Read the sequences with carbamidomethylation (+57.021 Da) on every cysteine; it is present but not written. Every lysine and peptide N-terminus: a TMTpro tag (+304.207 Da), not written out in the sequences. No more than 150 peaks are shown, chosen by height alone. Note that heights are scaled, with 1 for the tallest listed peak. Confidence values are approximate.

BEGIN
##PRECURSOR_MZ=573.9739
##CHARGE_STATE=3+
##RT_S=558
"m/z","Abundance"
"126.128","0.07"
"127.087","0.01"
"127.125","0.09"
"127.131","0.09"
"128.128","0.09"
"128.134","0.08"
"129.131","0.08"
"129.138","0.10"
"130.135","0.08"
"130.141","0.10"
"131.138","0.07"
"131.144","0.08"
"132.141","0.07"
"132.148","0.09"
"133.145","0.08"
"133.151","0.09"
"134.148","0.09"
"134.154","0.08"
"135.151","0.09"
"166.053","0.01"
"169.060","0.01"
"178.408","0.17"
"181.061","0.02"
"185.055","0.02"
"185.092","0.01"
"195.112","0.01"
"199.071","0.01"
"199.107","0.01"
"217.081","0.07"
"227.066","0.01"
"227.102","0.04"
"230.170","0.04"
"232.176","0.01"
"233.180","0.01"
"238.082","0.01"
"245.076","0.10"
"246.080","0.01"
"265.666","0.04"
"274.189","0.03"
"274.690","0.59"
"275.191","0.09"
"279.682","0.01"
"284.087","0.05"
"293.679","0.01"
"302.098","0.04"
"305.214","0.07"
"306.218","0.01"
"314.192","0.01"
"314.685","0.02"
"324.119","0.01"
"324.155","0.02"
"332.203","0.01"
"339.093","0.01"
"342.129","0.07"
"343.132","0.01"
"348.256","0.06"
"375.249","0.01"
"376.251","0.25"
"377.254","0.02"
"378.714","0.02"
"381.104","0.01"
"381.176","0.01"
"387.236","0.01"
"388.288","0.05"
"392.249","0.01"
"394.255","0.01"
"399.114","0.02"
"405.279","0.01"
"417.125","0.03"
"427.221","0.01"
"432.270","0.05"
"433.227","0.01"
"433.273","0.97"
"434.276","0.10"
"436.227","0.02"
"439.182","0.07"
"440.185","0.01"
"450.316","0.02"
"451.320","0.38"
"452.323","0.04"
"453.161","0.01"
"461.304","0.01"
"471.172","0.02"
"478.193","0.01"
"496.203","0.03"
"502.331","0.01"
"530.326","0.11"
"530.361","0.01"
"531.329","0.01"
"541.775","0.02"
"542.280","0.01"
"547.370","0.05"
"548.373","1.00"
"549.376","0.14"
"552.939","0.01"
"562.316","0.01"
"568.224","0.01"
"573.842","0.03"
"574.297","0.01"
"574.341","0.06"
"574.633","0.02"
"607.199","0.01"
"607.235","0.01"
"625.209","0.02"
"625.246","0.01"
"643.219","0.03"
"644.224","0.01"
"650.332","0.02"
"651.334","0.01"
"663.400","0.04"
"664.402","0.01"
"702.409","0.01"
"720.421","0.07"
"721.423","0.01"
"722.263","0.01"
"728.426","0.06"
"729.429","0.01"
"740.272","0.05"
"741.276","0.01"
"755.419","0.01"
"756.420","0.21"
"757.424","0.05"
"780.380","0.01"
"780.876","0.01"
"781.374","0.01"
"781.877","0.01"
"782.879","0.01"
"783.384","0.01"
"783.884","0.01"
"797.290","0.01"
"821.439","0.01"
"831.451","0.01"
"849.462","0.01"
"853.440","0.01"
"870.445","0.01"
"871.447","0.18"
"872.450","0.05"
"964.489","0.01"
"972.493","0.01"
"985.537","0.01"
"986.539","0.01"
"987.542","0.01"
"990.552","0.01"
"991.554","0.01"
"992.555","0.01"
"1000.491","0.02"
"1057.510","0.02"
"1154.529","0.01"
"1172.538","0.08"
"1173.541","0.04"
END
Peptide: AGPPEDEGDPK
Probability: 99%
Next best: nothing close
Mods: only the fixed ones
Intensity explained: 85%
Bonds covered: 9 of 10
Organism: Homo sapiens
Precursor neutral mass: 1718.900 Da
Annotated peaks:
y1 451.320
y2 548.373
y2++ 274.690
y3 663.400
y3++ 332.203
y4 720.421
y5 849.462
y6 964.489
b1 376.251
b2 433.273
b3 530.326
b5 756.420
b6 871.447
b7 1000.491
b8 1057.510
b9 1172.538
y2-H2O 530.361
y4-H2O 702.409
y5-H2O 831.451
b6-H2O 853.440
b9-H2O 1154.529
a1 348.256
a2 405.279
a3 502.331
a5 728.426
a7 972.493
internal PP 195.112
internal PE-CO 199.107
internal ED-CO 217.081
internal ED-H2O 227.066
internal PE 227.102
internal ED 245.076
internal DEG-H2O 284.087
internal DEG 302.098
internal PED-H2O 324.119
internal PPE 324.155
internal PED 342.129
internal GPPE 381.176
internal DEGD 417.125
internal PPED 439.182
internal PEDE 471.172
internal PPEDE 568.224
internal PPEDEG 625.246
internal PEDEGD 643.219
intact tag 305.214
reporter ion 126.128
reporter ion 127.125
reporter ion 127.131
reporter ion 128.128
reporter ion 128.134
reporter ion 129.131
reporter ion 129.138
reporter ion 130.135
reporter ion 130.141
reporter ion 131.138
reporter ion 131.144
reporter ion 132.141
reporter ion 132.148
reporter ion 133.145
reporter ion 133.151
reporter ion 134.148
reporter ion 134.154
reporter ion 135.151
internal ED 13C 246.080
y2++ 13C 275.191
intact tag 13C 306.218
internal PED 13C 343.132
b1 13C 377.254
b2 13C 434.276
internal PPED 13C 440.185
y1 13C 452.323
b3 13C 531.329
y2 13C 549.376
internal PEDEGD 13C 644.224
y3 13C 664.402
y4 13C 721.423
a5 13C 729.429
b5 13C 757.424
b6 13C 872.450
b9 13C 1173.541

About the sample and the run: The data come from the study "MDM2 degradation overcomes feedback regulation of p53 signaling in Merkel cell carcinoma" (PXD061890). Material from Homo sapiens was analysed. Proteins were digested with trypsin. Peptides were fragmented with HCD and the spectra were recorded on Orbitrap Fusion Lumos.